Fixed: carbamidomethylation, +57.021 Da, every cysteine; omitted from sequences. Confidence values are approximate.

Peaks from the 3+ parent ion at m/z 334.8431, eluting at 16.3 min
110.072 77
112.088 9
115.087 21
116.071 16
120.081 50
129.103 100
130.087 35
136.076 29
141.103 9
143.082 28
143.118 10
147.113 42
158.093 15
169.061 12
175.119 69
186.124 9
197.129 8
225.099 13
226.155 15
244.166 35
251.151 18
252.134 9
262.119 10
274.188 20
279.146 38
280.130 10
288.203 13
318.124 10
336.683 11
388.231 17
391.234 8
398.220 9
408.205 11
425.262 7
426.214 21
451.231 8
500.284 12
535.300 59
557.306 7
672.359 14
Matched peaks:
m/z 175.119: y1
m/z 274.188: y2
m/z 388.231: y3
m/z 535.300: y4
m/z 672.359: y5
m/z 336.683: y5++
m/z 143.082: b2
m/z 158.093: y1-NH3
m/z 115.087: a2
m/z 225.099: int(SH)
m/z 262.119: int(FN)
m/z 110.072: immonium H
m/z 112.088: immonium R-NH3
m/z 120.081: immonium F
Top candidate: AATSHFNVR - 99%
Calculated monoisotopic mass: 1001.5043 Da
Matched intensity: 45%
Bond coverage: 6 of 8
From protein: N-acetylgalactosamine kinase (Galk2, Q68FH4)
Neutral mass: 1001.507 Da
Stretches of unproven order: T3-S4

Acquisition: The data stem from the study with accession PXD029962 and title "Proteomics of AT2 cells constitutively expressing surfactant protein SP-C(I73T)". Species: Mus musculus. Experimental condition: strain: C57BL/6J; material: isolated lung alveolar type 2 cells; genotype: Sftpc I73T knock-in with Emc3 deletion in AT2 cells (I73T/CreERT;Emc3 flox/flox). Protein digestion was performed with trypsin. Acquisition: HCD on Q Exactive HF.